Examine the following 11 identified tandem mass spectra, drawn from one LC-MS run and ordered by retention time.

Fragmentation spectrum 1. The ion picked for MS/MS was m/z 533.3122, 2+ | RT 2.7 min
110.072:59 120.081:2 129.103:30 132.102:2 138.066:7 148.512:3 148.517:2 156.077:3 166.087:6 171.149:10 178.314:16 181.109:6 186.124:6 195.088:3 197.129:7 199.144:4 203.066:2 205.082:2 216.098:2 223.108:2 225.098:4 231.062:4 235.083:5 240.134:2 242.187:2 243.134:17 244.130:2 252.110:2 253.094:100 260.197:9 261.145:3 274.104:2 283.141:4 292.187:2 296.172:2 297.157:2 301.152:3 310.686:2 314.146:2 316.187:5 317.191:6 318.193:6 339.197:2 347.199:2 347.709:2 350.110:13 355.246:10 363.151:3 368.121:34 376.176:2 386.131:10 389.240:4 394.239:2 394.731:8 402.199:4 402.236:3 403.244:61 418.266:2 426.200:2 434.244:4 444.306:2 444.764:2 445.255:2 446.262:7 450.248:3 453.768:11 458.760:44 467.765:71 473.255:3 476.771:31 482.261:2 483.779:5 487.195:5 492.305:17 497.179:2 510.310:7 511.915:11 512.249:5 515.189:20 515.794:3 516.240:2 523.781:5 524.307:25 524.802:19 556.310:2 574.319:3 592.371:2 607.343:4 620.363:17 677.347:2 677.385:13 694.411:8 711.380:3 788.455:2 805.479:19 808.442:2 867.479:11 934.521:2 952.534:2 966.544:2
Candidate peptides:
* VVRHQGKEL (confidence 0.99)
Calculated monoisotopic mass: 1064.6091 Da
Species: Homo sapiens
Measured neutral mass: 1064.610 Da
Order taken from the database: none
Explained peaks: {"132.102": "y_1", "261.145": "y_2", "389.240": "y_3", "446.262": "y_4", "574.319": "y_5", "711.380": "y_6", "867.479": "y_7", "434.244": "y_7++", "966.544": "y_8", "483.779": "y_8++", "199.144": "b_2", "355.246": "b_3", "492.305": "b_4", "620.363": "b_5", "310.686": "b_5++", "677.385": "b_6", "339.197": "b_6++", "805.479": "b_7", "403.244": "b_7++", "934.521": "b_8", "467.765": "b_8++", "243.134": "y_2-H2O", "556.310": "y_5-H2O", "788.455": "b_7-NH3", "394.239": "b_7-H2O++", "394.731": "b_7-NH3++", "458.760": "b_8-H2O++", "171.149": "a_2", "592.371": "a_5", "524.307": "p-H2O++", "524.802": "p-NH3++", "186.124": "internal GK", "110.072": "Imm-H"}

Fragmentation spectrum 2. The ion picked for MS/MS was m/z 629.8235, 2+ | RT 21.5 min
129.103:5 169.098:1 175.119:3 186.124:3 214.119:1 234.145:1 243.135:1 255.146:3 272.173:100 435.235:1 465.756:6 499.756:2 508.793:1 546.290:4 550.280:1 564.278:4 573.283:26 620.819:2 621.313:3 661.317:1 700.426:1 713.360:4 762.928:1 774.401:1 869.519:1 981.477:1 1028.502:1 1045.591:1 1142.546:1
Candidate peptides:
* VNDRLDREEL (confidence 0.99)
Calculated monoisotopic mass: 1257.6313 Da
Species: Homo sapiens
Measured neutral mass: 1257.632 Da
Order taken from the database: V1-N2
Explained peaks: {"546.290": "y_4", "661.317": "y_5", "774.401": "y_6", "465.756": "y_7++", "214.119": "b_2", "713.360": "b_6", "435.235": "b_7++", "499.756": "b_8++", "564.278": "b_9++", "243.135": "y_2-H2O", "1028.502": "y_8-NH3", "1142.546": "y_9-NH3", "981.477": "b_8-NH3", "186.124": "a_2", "620.819": "p-H2O++", "621.313": "p-NH3++"}

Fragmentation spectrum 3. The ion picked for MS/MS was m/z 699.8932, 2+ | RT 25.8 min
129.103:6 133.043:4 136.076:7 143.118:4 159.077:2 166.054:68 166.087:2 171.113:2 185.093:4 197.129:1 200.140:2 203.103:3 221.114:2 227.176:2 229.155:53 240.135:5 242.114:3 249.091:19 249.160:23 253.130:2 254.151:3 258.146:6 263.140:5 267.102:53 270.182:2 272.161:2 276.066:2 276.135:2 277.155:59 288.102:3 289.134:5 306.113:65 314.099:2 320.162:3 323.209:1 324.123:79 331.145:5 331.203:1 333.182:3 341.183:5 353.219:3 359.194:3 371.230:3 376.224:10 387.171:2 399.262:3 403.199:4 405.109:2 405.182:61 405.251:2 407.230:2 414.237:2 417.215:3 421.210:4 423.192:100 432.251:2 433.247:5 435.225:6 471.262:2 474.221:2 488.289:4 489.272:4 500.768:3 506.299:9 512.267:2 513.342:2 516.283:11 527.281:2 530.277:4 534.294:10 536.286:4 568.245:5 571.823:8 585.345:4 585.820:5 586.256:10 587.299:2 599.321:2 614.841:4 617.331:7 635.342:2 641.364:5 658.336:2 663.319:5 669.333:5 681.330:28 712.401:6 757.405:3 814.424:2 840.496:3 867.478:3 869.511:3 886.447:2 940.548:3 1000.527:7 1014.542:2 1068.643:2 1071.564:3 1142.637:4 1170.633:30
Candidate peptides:
* AVC[Carbamidomethyl]KAGAVEKGVPL (confidence 0.90)
Calculated monoisotopic mass: 1397.7701 Da
Species: Homo sapiens
Measured neutral mass: 1397.772 Da
Order taken from the database: A1-V2, P13-L14
Explained peaks: {"229.155": "y_2", "513.342": "y_5", "371.230": "y_7++", "869.511": "y_9", "940.548": "y_10", "1068.643": "y_11", "614.841": "y_12++", "171.113": "b_2", "331.145": "b_3", "530.277": "b_5", "587.299": "b_6", "658.336": "b_7", "757.405": "b_8", "886.447": "b_9", "1014.542": "b_10", "1071.564": "b_11", "536.286": "b_11++", "1170.633": "b_12", "585.820": "b_12++", "512.267": "b_5-H2O", "527.281": "b_11-H2O++", "143.118": "a_2", "1142.637": "a_12", "133.043": "Imm-C(cam)"}

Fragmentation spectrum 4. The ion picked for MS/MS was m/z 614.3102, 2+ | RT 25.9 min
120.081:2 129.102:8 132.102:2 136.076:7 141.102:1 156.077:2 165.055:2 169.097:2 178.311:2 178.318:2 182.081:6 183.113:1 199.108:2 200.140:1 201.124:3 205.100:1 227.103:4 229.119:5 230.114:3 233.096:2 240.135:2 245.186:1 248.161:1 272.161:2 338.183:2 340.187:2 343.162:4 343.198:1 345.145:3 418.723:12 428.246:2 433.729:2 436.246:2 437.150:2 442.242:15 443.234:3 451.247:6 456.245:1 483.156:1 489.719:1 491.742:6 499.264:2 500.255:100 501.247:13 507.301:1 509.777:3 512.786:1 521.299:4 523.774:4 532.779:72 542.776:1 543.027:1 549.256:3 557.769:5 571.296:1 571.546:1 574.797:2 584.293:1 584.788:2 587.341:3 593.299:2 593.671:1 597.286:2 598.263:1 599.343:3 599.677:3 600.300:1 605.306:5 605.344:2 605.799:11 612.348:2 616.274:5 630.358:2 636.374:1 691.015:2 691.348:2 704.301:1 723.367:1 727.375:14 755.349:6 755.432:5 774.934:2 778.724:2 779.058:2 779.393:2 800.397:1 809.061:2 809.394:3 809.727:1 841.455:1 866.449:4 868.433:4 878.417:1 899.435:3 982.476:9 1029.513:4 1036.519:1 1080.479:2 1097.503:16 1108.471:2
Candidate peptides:
* IDNLRDRYY (confidence 0.99)
Calculated monoisotopic mass: 1226.6044 Da
Species: Homo sapiens
Measured neutral mass: 1226.606 Da
Order taken from the database: none
Explained peaks: {"182.081": "y_1", "345.145": "y_2", "501.247": "y_3", "616.274": "y_4", "443.234": "y_6++", "500.255": "y_7++", "557.769": "y_8++", "229.119": "b_2", "343.162": "b_3", "456.245": "b_4", "612.348": "b_5", "727.375": "b_6", "442.242": "b_7++", "523.774": "b_8++", "598.263": "y_4-H2O", "755.349": "y_5-NH3", "868.433": "y_6-NH3", "982.476": "y_7-NH3", "491.742": "y_7-NH3++", "1097.503": "y_8-NH3", "549.256": "y_8-NH3++", "866.449": "b_7-NH3", "433.729": "b_7-NH3++", "1029.513": "b_8-NH3", "201.124": "a_2", "605.306": "p-H2O++", "605.799": "p-NH3++", "499.264": "internal DNLR", "136.076": "Imm-Y"}

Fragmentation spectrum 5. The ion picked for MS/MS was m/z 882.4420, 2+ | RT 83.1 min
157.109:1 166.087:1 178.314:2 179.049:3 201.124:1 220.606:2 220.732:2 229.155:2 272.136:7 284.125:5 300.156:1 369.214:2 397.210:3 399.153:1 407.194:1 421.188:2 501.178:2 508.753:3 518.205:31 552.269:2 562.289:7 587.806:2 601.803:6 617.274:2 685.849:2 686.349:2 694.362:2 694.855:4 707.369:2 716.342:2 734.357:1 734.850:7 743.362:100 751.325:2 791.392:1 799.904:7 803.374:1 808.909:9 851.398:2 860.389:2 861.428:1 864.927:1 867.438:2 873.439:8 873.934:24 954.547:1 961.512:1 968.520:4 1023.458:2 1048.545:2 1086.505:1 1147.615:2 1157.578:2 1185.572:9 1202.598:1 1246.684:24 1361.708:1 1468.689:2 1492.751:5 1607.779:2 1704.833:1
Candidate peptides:
* RDMDVVSGRSVPADIF (confidence 0.99)
Calculated monoisotopic mass: 1762.8672 Da
Species: Homo sapiens
Measured neutral mass: 1762.869 Da
Order taken from the database: P12-A13
Explained peaks: {"166.087": "y_1", "562.289": "y_5", "961.512": "y_9", "1048.545": "y_10", "1147.615": "y_11", "1246.684": "y_12", "1361.708": "y_13", "1492.751": "y_14", "1607.779": "y_15", "272.136": "b_2", "518.205": "b_4", "617.274": "b_5", "716.342": "b_6", "803.374": "b_7", "860.389": "b_8", "508.753": "b_9++", "552.269": "b_10++", "1202.598": "b_11", "601.803": "b_11++", "685.849": "b_13++", "743.362": "b_14++", "799.904": "b_15++", "501.178": "b_4-NH3", "1086.505": "b_10-NH3", "1185.572": "b_11-NH3", "1468.689": "b_14-NH3", "734.357": "b_14-H2O++", "734.850": "b_14-NH3++", "791.392": "b_15-NH3++", "873.439": "p-H2O++", "873.934": "p-NH3++", "284.125": "internal PAD", "300.156": "internal ADI", "397.210": "internal PADI", "686.349": "b_13++ M+1"}

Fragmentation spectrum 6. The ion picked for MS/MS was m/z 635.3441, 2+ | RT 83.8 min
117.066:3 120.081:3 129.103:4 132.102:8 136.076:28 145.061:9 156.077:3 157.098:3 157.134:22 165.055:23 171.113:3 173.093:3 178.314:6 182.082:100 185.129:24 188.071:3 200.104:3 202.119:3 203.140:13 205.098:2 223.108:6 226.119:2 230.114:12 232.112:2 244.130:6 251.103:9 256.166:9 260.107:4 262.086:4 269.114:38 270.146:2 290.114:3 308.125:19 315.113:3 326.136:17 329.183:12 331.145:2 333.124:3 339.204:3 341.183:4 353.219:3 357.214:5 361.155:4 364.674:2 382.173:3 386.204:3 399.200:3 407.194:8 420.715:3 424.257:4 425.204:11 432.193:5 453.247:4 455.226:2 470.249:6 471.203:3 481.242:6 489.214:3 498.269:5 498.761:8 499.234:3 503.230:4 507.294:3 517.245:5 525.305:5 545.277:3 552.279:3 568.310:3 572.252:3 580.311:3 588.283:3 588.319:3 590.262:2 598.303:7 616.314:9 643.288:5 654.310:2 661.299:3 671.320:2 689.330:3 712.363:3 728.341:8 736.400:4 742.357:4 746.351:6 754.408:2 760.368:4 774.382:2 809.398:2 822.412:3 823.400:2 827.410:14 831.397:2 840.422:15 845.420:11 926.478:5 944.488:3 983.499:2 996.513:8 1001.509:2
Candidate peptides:
* VAGGNVVDAGVGAAL (confidence 0.90)
Calculated monoisotopic mass: 1268.6725 Da
Species: Homo sapiens
Measured neutral mass: 1268.674 Da
Order taken from the database: V1-A2, G3-N5, V7-D8, A9-G10, V11-G12
Explained peaks: {"132.102": "y_1", "203.140": "y_2", "171.113": "b_2", "399.200": "b_5", "498.269": "b_6", "712.363": "b_8", "840.422": "b_10", "996.513": "b_12", "185.129": "y_2-H2O", "256.166": "y_3-H2O", "754.408": "y_9-H2O", "382.173": "b_5-NH3", "481.242": "b_6-NH3", "580.311": "b_7-NH3", "822.412": "b_10-H2O", "823.400": "b_10-NH3"}

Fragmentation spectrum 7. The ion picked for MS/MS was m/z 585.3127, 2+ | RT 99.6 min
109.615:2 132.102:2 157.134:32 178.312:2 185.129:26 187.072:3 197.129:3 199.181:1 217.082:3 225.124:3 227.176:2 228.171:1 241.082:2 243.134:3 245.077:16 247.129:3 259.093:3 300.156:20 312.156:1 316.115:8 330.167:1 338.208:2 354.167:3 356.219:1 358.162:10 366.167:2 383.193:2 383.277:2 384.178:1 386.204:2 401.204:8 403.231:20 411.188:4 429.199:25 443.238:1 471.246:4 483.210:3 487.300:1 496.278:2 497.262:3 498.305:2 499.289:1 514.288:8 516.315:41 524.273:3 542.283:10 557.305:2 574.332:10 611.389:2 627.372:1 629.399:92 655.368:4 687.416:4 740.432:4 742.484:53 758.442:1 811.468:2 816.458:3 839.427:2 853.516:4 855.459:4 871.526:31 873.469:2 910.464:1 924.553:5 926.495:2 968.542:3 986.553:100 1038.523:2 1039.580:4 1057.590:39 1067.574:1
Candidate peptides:
* [Gln->pyro-Glu]-QLEEISRAQL (confidence 0.90)
Calculated monoisotopic mass: 1168.6088 Da
Species: Homo sapiens
Measured neutral mass: 1168.611 Da
Order taken from the database: Q1-L2
Explained peaks: {"132.102": "y_1", "487.300": "y_4", "574.332": "y_5", "687.416": "y_6", "816.458": "y_7", "225.124": "b_2", "354.167": "b_3", "483.210": "b_4", "839.427": "b_7", "910.464": "b_8", "1038.523": "b_9", "243.134": "y_2-NH3", "557.305": "y_5-NH3", "197.129": "a_2"}
Probable co-eluting peptide: LADEIIIRDL, charge 2, m/z 585.84; its peaks: b_2 185.129, y_2 247.129, b_3 300.156, y_3 403.231, b_4 429.199, y_4 516.315, b_5 542.283, y_5 629.399, b_6 655.368, y_6 742.484, y_7 871.526, b_8 924.553, y_8 986.553, b_9 1039.580, y_9 1057.590

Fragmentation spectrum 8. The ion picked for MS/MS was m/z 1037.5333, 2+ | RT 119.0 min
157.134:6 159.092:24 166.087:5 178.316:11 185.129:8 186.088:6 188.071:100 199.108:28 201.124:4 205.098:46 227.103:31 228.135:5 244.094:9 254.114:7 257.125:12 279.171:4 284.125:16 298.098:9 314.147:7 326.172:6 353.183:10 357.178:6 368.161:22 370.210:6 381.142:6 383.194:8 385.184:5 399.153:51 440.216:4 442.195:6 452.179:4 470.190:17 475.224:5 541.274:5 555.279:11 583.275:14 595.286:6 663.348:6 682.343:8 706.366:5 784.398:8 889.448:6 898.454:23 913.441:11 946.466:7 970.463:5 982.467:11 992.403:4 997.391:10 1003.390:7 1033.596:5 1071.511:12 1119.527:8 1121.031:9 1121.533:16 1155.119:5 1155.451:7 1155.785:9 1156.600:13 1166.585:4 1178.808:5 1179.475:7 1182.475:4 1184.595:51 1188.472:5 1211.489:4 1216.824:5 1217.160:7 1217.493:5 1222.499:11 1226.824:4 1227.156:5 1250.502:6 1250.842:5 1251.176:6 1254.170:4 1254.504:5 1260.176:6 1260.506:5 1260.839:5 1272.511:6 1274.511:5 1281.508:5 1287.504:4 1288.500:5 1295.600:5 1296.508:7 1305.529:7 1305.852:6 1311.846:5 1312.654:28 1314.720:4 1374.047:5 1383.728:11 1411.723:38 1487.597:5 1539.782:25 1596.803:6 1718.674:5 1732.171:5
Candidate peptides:
* [Acetyl]-AASVEQREGTIQVQGQALF (confidence 0.99)
Calculated monoisotopic mass: 2073.0491 Da
Species: Homo sapiens
Measured neutral mass: 2073.052 Da
Order taken from the database: A1-R7, Q16-A17
Explained peaks: {"166.087": "y_1", "279.171": "y_2", "663.348": "y_6", "784.398": "b_7", "913.441": "b_8", "970.463": "b_9", "1071.511": "b_10", "1184.595": "b_11", "1312.654": "b_12", "1411.723": "b_13", "706.366": "b_13++", "1539.782": "b_14", "1596.803": "b_15", "898.454": "b_17++", "254.114": "b_3-H2O", "353.183": "b_4-H2O", "1166.585": "b_11-H2O", "889.448": "b_17-H2O++", "1156.600": "a_11", "1383.728": "a_13", "257.125": "internal GQA", "314.147": "internal QGQ", "357.178": "internal VEQ", "370.210": "internal GQAL", "385.184": "internal QGQA"}

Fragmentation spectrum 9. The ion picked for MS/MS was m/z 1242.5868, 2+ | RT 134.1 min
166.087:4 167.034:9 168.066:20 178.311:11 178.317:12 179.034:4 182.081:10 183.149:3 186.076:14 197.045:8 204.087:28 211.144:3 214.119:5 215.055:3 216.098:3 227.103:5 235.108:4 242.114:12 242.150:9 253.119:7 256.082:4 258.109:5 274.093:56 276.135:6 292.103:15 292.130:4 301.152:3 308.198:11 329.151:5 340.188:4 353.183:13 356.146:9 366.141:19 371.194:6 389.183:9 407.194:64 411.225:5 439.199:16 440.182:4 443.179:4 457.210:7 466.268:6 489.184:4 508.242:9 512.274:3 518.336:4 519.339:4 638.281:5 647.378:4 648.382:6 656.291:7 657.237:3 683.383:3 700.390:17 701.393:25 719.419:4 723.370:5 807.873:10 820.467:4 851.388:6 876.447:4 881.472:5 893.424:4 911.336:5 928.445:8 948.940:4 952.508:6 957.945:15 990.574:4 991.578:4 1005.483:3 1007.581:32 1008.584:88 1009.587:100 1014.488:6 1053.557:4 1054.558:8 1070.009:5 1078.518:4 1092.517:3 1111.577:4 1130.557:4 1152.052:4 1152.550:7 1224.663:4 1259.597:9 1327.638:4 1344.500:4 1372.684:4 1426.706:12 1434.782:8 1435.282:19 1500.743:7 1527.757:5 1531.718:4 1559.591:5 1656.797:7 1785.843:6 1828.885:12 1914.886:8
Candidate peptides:
* VNSPEEPSLSRMVTEEEIQFY (confidence 0.90)
Calculated monoisotopic mass: 2483.1526 Da
Species: Homo sapiens
Measured neutral mass: 2483.159 Da
Order taken from the database: V1-N2, P4-E6, P7-L9, S10-M12
Explained peaks: {"182.081": "y_1", "329.151": "y_2", "457.210": "y_3", "1531.718": "y_12", "1828.885": "y_15", "1092.517": "y_18++", "214.119": "b_2", "301.152": "b_3", "656.291": "b_6", "1327.638": "b_12", "1426.706": "b_13", "1527.757": "b_14", "1656.797": "b_15", "1785.843": "b_16", "893.424": "b_16++", "1914.886": "b_17", "957.945": "b_17++", "1014.488": "b_18++", "1078.518": "b_19++", "1152.052": "b_20++", "439.199": "y_3-H2O", "440.182": "y_3-NH3", "638.281": "b_6-H2O", "948.940": "b_17-H2O++", "1005.483": "b_18-H2O++", "1070.009": "b_19-NH3++", "1152.550": "b_20++ M+1"}

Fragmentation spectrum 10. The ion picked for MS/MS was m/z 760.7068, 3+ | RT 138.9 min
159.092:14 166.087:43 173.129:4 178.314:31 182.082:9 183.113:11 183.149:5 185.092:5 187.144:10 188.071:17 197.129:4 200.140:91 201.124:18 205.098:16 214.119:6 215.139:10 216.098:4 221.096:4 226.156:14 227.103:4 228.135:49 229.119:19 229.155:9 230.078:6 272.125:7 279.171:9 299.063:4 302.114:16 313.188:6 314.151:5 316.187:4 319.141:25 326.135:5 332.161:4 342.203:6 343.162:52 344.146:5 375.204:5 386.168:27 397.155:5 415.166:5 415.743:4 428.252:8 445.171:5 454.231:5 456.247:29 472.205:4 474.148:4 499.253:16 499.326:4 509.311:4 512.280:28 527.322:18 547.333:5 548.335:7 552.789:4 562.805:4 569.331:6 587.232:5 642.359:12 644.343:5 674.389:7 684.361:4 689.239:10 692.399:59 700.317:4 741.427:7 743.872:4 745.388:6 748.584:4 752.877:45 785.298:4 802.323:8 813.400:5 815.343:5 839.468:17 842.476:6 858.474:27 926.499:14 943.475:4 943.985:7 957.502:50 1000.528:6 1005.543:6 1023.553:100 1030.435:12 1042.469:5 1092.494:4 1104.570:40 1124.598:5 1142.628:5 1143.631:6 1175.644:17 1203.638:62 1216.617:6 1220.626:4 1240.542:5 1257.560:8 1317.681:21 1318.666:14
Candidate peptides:
* NIDILDENDNTPSFPKSTLF (confidence 0.99)
Calculated monoisotopic mass: 2279.0958 Da
Species: Homo sapiens
Measured neutral mass: 2279.099 Da
Order taken from the database: N1-I2, N8-D9, P15-T18
Explained peaks: {"166.087": "y_1", "279.171": "y_2", "692.399": "y_6", "839.468": "y_7", "926.499": "y_8", "1023.553": "y_9", "512.280": "y_9++", "1124.598": "y_10", "562.805": "y_10++", "228.135": "b_2", "343.162": "b_3", "456.247": "b_4", "569.331": "b_5", "684.361": "b_6", "813.400": "b_7", "1042.469": "b_9", "1257.560": "b_11", "674.389": "y_6-H2O", "1005.543": "y_9-H2O", "1220.626": "y_11-H2O", "326.135": "b_3-NH3", "1240.542": "b_11-NH3", "200.140": "a_2", "428.252": "a_4", "313.188": "internal PKS", "314.151": "internal PSF-H2O", "332.161": "internal PSF", "342.203": "internal IDI", "445.171": "internal NDNT", "472.205": "internal LDEN", "474.148": "internal DEND", "527.322": "internal PKSTL", "644.343": "internal PSFPKS"}

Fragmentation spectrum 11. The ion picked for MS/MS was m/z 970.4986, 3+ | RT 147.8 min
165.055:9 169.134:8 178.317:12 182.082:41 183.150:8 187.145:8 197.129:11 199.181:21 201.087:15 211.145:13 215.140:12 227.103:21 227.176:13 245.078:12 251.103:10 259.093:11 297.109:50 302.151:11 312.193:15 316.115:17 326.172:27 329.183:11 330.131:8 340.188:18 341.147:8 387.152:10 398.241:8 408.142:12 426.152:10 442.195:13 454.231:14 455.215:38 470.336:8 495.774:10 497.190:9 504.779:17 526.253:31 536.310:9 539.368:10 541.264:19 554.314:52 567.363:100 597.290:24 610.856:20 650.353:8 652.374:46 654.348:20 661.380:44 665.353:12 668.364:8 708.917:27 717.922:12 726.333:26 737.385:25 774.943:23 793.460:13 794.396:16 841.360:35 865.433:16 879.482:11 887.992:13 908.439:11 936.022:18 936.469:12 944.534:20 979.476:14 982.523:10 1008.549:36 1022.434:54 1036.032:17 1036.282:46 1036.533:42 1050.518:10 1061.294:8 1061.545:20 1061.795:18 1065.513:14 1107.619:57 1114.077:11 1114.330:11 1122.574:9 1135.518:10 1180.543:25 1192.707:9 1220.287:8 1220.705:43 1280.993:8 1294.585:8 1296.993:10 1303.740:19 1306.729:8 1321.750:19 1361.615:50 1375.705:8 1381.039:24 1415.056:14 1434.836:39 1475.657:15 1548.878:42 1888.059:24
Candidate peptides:
* SRLPIPESQVITINPELPVEEAAEDY (confidence 0.99)
Calculated monoisotopic mass: 2908.4706 Da
Species: Homo sapiens
Measured neutral mass: 2908.474 Da
Order taken from the database: S1-I5, P6-E7, S8-Q9, P15-E16, P18-A22
Explained peaks: {"182.082": "y_1", "297.109": "y_2", "426.152": "y_3", "497.190": "y_4", "1022.434": "y_9", "1135.518": "y_10", "1361.615": "y_12", "1475.657": "y_13", "567.363": "b_5", "793.460": "b_7", "1008.549": "b_9", "504.779": "b_9++", "1107.619": "b_10", "554.314": "b_10++", "1220.705": "b_11", "610.856": "b_11++", "1321.750": "b_12", "661.380": "b_12++", "1434.836": "b_13", "717.922": "b_13++", "1548.878": "b_14", "774.943": "b_14++", "887.992": "b_16++", "1888.059": "b_17", "944.534": "b_17++", "408.142": "y_3-H2O", "495.774": "b_9-H2O++", "1303.740": "b_12-H2O", "652.374": "b_12-H2O++", "708.917": "b_13-H2O++", "879.482": "b_16-NH3++", "936.022": "b_17-NH3++", "539.368": "a_5", "1192.707": "a_11", "169.134": "internal PV-CO", "183.150": "internal LP-CO", "187.145": "internal IT-CO", "197.129": "internal PV", "201.087": "internal EA", "211.145": "internal LP", "215.140": "internal IT", "227.103": "internal PE", "245.078": "internal ED", "259.093": "internal EE", "316.115": "internal AED", "326.172": "internal PVE", "329.183": "internal TIN", "330.131": "internal EEA", "340.188": "internal IPE", "341.147": "internal NPE", "387.152": "internal AAED", "442.195": "internal PESQ", "454.231": "internal INPE", "455.215": "internal PVEE", "526.253": "internal PVEEA", "536.310": "internal PELPV", "541.264": "internal PESQV", "597.290": "internal PVEEAA", "654.348": "internal PESQVI", "665.353": "internal PELPVE"}

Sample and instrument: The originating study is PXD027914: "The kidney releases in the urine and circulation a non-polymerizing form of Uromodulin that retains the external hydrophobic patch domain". The sample was obtained from Homo sapiens. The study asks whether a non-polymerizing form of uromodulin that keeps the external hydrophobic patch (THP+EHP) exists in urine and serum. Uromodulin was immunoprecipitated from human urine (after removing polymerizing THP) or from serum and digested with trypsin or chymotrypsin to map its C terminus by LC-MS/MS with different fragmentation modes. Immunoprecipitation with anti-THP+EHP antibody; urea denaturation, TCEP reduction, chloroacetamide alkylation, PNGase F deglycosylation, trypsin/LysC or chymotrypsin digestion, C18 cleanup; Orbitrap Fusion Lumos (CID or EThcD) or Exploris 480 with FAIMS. Experimental condition: method: Orbitrap Fusion Lumos, chymotrypsin digest, EThcD. Proteolysis: chymotrypsin. The method of fragmentation was HCD.